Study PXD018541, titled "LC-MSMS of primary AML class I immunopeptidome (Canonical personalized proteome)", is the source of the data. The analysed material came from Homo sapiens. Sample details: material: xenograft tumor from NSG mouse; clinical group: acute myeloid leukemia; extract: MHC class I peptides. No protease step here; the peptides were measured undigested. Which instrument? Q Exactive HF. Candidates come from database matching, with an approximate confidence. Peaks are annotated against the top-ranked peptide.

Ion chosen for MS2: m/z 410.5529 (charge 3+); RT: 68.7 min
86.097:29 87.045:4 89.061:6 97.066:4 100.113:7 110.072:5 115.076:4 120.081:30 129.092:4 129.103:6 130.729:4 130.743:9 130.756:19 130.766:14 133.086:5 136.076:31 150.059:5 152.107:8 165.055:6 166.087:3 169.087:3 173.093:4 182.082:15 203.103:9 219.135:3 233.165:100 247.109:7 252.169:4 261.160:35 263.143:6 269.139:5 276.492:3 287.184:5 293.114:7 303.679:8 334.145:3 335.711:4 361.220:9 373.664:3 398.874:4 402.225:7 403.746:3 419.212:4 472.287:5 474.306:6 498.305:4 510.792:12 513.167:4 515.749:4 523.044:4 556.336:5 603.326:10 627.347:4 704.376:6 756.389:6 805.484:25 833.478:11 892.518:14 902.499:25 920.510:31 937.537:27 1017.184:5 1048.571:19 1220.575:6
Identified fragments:
| m/z | ion |
|---|---|
| 182.08 | y(1) |
| 287.18 | b(4)++ |
| 335.71 | b(5)++ |
| 833.48 | b(6) |
| 920.51 | b(7) |
| 1048.57 | b(8) |
| 293.11 | y(2)-NH3 |
| 556.34 | b(4)-NH3 |
| 902.50 | b(7)-H2O |
| 805.48 | a(6) |
| 892.52 | a(7) |
| 86.10 | imm. L/I |
| 120.08 | imm. F |
| 136.08 | imm. Y |
Sequences that fit:
#1 RRLFPYSQY, very high
Modifications: none | Theoretical neutral mass: 1228.6353 Da | Share of listed intensity explained: 37% | Bond coverage: 5 of 8 | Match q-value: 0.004 | Protein's organism: Homo sapiens